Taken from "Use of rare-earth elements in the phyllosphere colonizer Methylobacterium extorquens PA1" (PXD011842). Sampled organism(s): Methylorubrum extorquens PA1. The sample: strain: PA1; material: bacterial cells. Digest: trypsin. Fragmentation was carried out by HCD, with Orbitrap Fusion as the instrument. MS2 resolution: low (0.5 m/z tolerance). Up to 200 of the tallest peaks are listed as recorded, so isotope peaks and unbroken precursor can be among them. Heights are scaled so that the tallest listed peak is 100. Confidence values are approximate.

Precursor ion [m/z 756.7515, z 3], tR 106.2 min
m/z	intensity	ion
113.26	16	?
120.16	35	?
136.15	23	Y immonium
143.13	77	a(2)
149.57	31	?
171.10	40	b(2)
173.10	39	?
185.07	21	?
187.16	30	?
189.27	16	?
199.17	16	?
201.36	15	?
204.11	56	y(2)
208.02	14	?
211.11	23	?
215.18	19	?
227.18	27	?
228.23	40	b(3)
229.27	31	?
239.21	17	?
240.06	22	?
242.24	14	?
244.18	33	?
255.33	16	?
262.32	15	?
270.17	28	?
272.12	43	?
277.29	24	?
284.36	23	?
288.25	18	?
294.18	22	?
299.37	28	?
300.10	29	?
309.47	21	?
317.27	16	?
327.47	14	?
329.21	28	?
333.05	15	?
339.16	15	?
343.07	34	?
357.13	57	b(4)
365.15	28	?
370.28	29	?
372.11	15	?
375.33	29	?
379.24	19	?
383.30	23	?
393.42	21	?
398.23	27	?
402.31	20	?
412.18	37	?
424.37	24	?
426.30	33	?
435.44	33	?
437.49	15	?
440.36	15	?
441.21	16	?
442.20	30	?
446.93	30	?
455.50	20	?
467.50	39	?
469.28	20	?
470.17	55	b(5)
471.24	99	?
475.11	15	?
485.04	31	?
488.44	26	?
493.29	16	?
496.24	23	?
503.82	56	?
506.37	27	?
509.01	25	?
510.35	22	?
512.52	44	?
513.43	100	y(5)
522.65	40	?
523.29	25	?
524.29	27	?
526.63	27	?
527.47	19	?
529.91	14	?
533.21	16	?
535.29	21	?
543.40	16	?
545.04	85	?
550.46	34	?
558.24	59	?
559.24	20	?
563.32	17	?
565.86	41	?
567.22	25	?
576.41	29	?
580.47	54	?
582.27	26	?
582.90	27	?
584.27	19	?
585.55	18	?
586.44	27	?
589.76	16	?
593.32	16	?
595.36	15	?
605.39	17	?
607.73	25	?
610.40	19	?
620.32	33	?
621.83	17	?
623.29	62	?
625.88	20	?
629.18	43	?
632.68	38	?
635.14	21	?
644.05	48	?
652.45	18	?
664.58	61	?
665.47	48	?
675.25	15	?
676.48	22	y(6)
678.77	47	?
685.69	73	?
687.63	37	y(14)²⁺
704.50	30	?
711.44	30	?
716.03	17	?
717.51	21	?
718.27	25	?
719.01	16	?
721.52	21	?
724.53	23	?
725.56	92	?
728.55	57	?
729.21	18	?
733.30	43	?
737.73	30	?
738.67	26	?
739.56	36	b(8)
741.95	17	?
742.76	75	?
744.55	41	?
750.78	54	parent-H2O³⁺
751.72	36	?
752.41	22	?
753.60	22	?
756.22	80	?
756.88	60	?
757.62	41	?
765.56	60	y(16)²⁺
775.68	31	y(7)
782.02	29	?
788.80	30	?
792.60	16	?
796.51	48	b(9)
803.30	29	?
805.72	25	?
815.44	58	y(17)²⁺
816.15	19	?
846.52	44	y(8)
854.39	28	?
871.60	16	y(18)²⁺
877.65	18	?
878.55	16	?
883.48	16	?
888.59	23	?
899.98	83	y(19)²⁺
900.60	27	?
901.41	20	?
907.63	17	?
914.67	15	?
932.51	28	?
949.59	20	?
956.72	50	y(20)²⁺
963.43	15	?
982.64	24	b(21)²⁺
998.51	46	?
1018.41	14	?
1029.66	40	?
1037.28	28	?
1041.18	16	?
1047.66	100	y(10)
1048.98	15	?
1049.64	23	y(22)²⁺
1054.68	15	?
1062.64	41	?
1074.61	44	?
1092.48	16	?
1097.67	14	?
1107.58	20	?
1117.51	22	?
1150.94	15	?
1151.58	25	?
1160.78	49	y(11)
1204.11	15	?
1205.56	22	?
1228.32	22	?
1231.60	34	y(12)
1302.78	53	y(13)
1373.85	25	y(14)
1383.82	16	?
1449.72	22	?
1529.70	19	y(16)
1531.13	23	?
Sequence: GLGEIGIVGVAAAISNAVYHATGK (prob. 0.99)
Monoisotopic mass: 2267.2274 Da
Mass error: +2.3 ppm
Matched intensity: 22%
Order not shown by the fragments: G1-L2, S15-N16, H20-A21, G23-K24